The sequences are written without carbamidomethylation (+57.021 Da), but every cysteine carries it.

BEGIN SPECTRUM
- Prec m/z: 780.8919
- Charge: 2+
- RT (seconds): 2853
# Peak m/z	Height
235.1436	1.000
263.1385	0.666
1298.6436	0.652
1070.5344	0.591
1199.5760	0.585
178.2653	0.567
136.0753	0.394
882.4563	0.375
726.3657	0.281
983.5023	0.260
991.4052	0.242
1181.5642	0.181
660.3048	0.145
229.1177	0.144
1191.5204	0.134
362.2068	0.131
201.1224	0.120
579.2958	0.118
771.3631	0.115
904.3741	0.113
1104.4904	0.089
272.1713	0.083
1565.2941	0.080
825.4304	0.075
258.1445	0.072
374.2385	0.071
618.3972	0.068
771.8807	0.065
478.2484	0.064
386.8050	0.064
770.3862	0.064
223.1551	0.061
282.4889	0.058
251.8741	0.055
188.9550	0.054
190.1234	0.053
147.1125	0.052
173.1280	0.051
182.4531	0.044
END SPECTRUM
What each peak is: {"147.1125": "y1", "478.2484": "y4", "579.2958": "y5", "726.3657": "y6", "825.4304": "y7", "882.4563": "y8", "983.5023": "y9", "1070.5344": "y10", "1199.5760": "y11", "1298.6436": "y12", "263.1385": "b2", "362.2068": "b3", "258.1445": "y2-H2O", "1181.5642": "y11-H2O", "235.1436": "a2", "771.8807": "parent-H2O^2", "201.1224": "int. VE-CO", "229.1177": "int. VE", "136.0753": "imm Y"}
Assignment: YVVESTGVFTTTEK (firm)
Peptide ends: one end was not made by the enzyme

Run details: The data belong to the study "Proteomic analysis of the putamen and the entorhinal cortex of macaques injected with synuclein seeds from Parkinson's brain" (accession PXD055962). The sample: organism: Papio (baboon). The digesting enzyme was trypsin. The fragmentation method was HCD, and the measurements were made on Orbitrap Fusion Lumos.